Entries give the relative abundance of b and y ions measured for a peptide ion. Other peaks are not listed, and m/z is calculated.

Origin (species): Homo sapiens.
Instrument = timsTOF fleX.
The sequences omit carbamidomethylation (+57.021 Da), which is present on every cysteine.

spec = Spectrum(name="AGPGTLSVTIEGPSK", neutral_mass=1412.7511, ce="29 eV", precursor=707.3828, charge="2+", MZ=np.array([283.140, 331.198, 384.188, 388.219, 497.272, 517.262, 584.304, 630.346, 683.372, 731.393, 784.420, 830.462, 897.504, 917.494, 1026.547, 1030.578, 1131.626, 1188.647, 1267.653]), relInt=np.array([48, 46, 31, 100, 98, 62, 48, 58, 61, 85, 8, 62, 30, 42, 36, 45, 38, 29, 9]), label=["b_4", "y_3", "b_5", "y_4", "b_6", "y_5", "b_7", "y_6", "b_8", "y_7", "b_9", "y_8", "b_10", "y_9", "b_11", "y_10", "y_11", "y_12", "b_14"])

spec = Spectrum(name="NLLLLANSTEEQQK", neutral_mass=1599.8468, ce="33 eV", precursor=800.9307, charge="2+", MZ=np.array([341.218, 403.230, 454.302, 532.273, 567.386, 638.424, 661.315, 762.363, 839.499, 849.395, 963.438, 1034.475, 1069.589, 1147.559, 1198.631, 1260.643, 1373.727, 1454.749]), relInt=np.array([68, 90, 100, 22, 70, 47, 18, 41, 59, 50, 76, 84, 31, 69, 41, 19, 32, 8]), label=["b_3", "y_3", "b_4", "y_4", "b_5", "b_6", "y_5", "y_6", "b_8", "y_7", "y_8", "y_9", "b_10", "y_10", "b_11", "y_11", "y_12", "b_13"])

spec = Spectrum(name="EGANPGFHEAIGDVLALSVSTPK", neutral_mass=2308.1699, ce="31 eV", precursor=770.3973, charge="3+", MZ=np.array([244.166, 345.213, 366.219, 458.279, 505.720, 507.813, 531.314, 618.346, 648.286, 650.380, 697.820, 731.430, 750.419, 754.362, 789.881, 802.467, 810.353, 818.949, 846.423, 889.939, 915.551, 920.994, 969.520, 982.989, 1014.619, 1026.542, 1033.513, 1090.571, 1123.517, 1180.538, 1186.668, 1295.565, 1394.634, 1507.718]), relInt=np.array([31, 98, 53, 45, 78, 25, 37, 88, 42, 44, 100, 40, 24, 83, 55, 49, 11, 24, 38, 60, 78, 37, 73, 53, 30, 33, 72, 37, 25, 29, 17, 22, 24, 5]), label=["y_2", "y_3", "y_7++", "y_9++", "b_10++", "y_10++", "y_5", "y_6", "b_13++", "y_13++", "b_14++", "y_7", "y_15++", "b_15++", "b_16++", "y_8", "b_8", "y_16++", "b_17++", "b_18++", "y_9", "y_18++", "y_19++", "b_20++", "y_10", "y_20++", "b_21++", "y_22++", "b_11", "b_12", "y_12", "b_13", "b_14", "b_15"])

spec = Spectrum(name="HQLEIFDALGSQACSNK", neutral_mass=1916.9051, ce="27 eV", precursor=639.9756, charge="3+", MZ=np.array([348.188, 442.219, 482.729, 508.218, 508.251, 518.248, 534.280, 579.255, 621.336, 705.854, 707.314, 768.404, 794.346, 851.368, 883.431, 954.468, 964.452, 1067.552, 1124.573]), relInt=np.array([40, 66, 26, 44, 56, 52, 7, 60, 46, 43, 25, 17, 30, 100, 59, 47, 30, 18, 43]), label=["y_3", "b_7++", "y_9++", "y_4", "b_4", "y_10++", "b_9++", "y_5", "b_5", "b_13++", "y_6", "b_6", "y_7", "y_8", "b_7", "b_8", "y_9", "b_9", "b_10"])

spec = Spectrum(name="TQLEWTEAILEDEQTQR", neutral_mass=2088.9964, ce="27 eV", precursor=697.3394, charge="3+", MZ=np.array([303.178, 404.225, 472.240, 509.744, 532.284, 566.286, 658.320, 661.326, 759.367, 776.353, 888.410, 905.396, 930.952, 959.447, 1018.480, 1072.531, 1185.615, 1202.601]), relInt=np.array([43, 100, 60, 46, 32, 54, 41, 47, 34, 61, 26, 54, 30, 31, 68, 29, 52, 47]), label=["y_2", "y_3", "b_4", "y_8++", "y_4", "y_9++", "b_5", "y_5", "b_6", "y_6", "b_7", "y_7", "y_15++", "b_8", "y_8", "b_9", "b_10", "y_10"])

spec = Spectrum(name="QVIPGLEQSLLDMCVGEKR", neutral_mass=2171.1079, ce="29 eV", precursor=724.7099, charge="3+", MZ=np.array([228.134, 341.218, 438.271, 440.212, 495.293, 610.810, 748.377, 782.877, 839.419, 867.929, 916.456, 972.998, 994.444, 1022.532, 1107.529, 1307.645]), relInt=np.array([50, 55, 39, 38, 14, 47, 30, 63, 74, 41, 100, 27, 46, 37, 12, 40]), label=["b_2", "b_3", "b_4", "y_7++", "b_5", "y_10++", "y_6", "y_13++", "y_14++", "y_15++", "y_16++", "y_17++", "y_8", "y_18++", "y_9", "y_11"])

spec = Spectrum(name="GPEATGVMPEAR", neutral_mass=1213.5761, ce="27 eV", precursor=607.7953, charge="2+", MZ=np.array([355.161, 456.209, 472.251, 513.230, 612.299, 702.360, 743.339, 759.382, 860.429, 931.467, 1060.509]), relInt=np.array([61, 100, 50, 38, 19, 30, 29, 44, 19, 15, 27]), label=["b_4", "b_5", "y_4", "b_6", "b_7", "y_6", "b_8", "y_7", "y_8", "y_9", "y_10"])

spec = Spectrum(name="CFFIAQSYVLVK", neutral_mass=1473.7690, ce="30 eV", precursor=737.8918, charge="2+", MZ=np.array([308.106, 359.265, 455.175, 458.334, 568.259, 639.296, 708.429, 767.354, 836.488, 907.525, 1017.450, 1020.609, 1167.677]), relInt=np.array([42, 30, 100, 34, 60, 7, 43, 46, 27, 70, 32, 27, 38]), label=["b_2", "y_3", "b_3", "y_4", "b_4", "b_5", "y_6", "b_6", "y_7", "y_8", "b_8", "y_9", "y_10"])

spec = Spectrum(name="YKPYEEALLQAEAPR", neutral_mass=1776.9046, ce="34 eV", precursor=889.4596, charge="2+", MZ=np.array([292.166, 343.209, 543.289, 552.282, 671.347, 784.431, 810.367, 897.515, 968.552, 1097.595, 1235.631, 1486.754]), relInt=np.array([72, 100, 82, 45, 29, 50, 86, 87, 53, 41, 50, 36]), label=["b_2", "y_3", "y_5", "b_4", "y_6", "y_7", "b_6", "y_8", "y_9", "y_10", "b_10", "y_13"])

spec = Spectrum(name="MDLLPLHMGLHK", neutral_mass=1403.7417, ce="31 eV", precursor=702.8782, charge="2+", MZ=np.array([247.075, 284.172, 360.159, 454.277, 473.243, 570.296, 585.318, 683.380, 722.377, 835.461, 932.513, 951.479, 1121.585]), relInt=np.array([77, 42, 31, 51, 26, 51, 36, 29, 51, 53, 100, 36, 21]), label=["b_2", "y_2", "b_3", "y_4", "b_4", "b_5", "y_5", "b_6", "y_6", "y_7", "y_8", "b_8", "b_10"])